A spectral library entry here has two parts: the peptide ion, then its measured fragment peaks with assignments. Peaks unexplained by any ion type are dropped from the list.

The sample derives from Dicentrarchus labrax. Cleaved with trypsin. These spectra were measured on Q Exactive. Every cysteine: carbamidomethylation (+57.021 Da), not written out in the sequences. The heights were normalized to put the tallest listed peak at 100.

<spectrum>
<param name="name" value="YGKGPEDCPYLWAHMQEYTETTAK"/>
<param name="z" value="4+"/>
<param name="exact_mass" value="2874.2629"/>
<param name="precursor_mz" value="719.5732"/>
<productMz>201.124 218.151 319.198 374.170 374.208 399.151 420.246 632.308 650.334 669.803 670.306 729.320 747.331 798.361 798.863 813.398 854.903 889.352 907.360 936.435 942.443 984.962 1053.477 1070.496 1201.542 1338.608 1409.642 1410.643 1595.716 1596.718</productMz>
<h>69 46 46 27 47 29 49 35 51 43 57 30 81 46 57 50 57 27 91 34 44 45 32 82 100 63 29 38 27 29</h>
<label>"y2-17" "y2" "y3" "b7^2" "int. PYL" "int. GPED" "y4" "b6" "y6" "y11^2" "y11^2 13C" "b7-18" "b7" "y13^2" "y13^2 13C" "y7" "y14^2" "b8-18" "b8" "y15^2" "y8" "y16^2" "y9-17" "y9" "y10" "y11" "y12" "y12 13C" "y13" "y13 13C"</label>
</spectrum>
Confidence: confident, 99%

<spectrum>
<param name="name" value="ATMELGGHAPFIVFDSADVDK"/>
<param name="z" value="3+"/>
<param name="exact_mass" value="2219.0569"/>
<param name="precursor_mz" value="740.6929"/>
<productMz>173.092 203.067 233.096 252.109 261.090 262.140 274.104 286.122 323.146 361.208 389.131 476.236 547.271 634.304 731.320 749.331 769.365 797.363 840.400 868.399 896.400 995.467 1112.519 1225.607 1352.672</productMz>
<h>17 10 11 27 21 37 12 24 17 24 17 23 16 57 11 67 13 26 12 66 100 60 71 30 40</h>
<label>"b2" "int. DS" "int. TM" "int. GGH" "int. ME" "y2" "int. DSA" "b3-18" "int. GGHA" "y3" "int. DSAD" "y4" "y5" "y6" "y7-18" "y7" "a8" "b8" "a9" "b9" "y8" "y9" "b11" "b12" "y12"</label>
</spectrum>
Confidence: confident, 99%

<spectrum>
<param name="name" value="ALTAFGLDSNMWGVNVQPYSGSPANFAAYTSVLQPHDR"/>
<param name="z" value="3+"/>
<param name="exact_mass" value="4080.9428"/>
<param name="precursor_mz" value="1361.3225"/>
<productMz>283.140 286.176 290.146 320.160 339.203 357.213 370.209 430.209 433.209 476.286 486.271 492.210 501.246 504.282 507.231 524.258 543.292 561.303 572.284 634.309 635.286 652.316 656.378 674.389 765.399 864.468 893.948 951.500 1052.548 1103.517 1121.529 1131.042 1139.549 1194.573 1195.072 1215.612 1286.650 1290.593 1357.688 1446.683 1463.696 1504.754 1618.798 1676.809 1786.887 1873.921 1930.943 2017.973 2261.077 2278.094 2406.151</productMz>
<h>7 13 7 4 16 7 5 7 6 4 4 6 3 5 5 100 8 6 3 3 6 22 4 3 27 12 5 22 34 4 9 4 17 4 8 32 28 3 23 3 3 11 6 3 26 3 8 7 4 20 4</h>
<label>"int. PAN" "b3" "y2" "int. TAF" "b4-18" "b4" "int. GVNV" "int. PANF" "int. FGLD" "a5" "b5-18" "int. PYSGS" "int. PANFA" "b5" "y4-17" "y4" "b6-18" "b6" "int. PANFAA" "y5-18" "y5-17" "y5" "b7-18" "b7" "y6" "y7" "y16^2" "y8" "y9" "b11-18" "b11" "y21-17^2" "y21^2" "y22-18^2" "y22-17^2" "y10" "y11" "b12-17" "y12" "b14-17" "b14" "y13" "y14" "b16" "y16" "y17" "y18" "y19" "y21-17" "y21" "y22"</label>
</spectrum>
Confidence: confident, 99%

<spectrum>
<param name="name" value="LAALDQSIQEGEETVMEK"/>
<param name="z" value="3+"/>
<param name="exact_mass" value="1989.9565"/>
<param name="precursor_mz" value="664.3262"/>
<productMz>147.113 157.134 159.076 173.128 185.129 187.071 201.123 229.118 230.113 242.150 244.093 256.166 258.108 258.145 276.156 300.155 312.156 330.167 357.177 371.193 407.196 428.213 484.276 506.263 581.260 607.311 612.336 681.355 699.367 718.344 736.355 865.396 922.418 1051.454 1126.578 1162.497 1179.524</productMz>
<h>61 86 15 87 77 36 55 24 16 21 16 55 28 24 25 23 21 13 15 22 91 13 19 37 18 47 17 53 45 13 57 29 100 57 22 39 24</h>
<label>"y1" "a2" "int. EG-28" "int. SI-28" "b2" "int. EG" "int. SI" "int. LD" "int. QE-28" "int. IQ" "int. DQ" "b3" "int. QE" "y2-18" "y2" "int. ALD" "int. ETV-18" "int. ETV" "int. LDQ" "int. IQE" "y3" "int. ALDQ" "b5" "y4" "y10-18^2" "y5" "b6" "b7-18" "b7" "y6-18" "y6" "y7" "y8" "y9" "b11" "y10-17" "y10"</label>
</spectrum>
Confidence: confident, 99%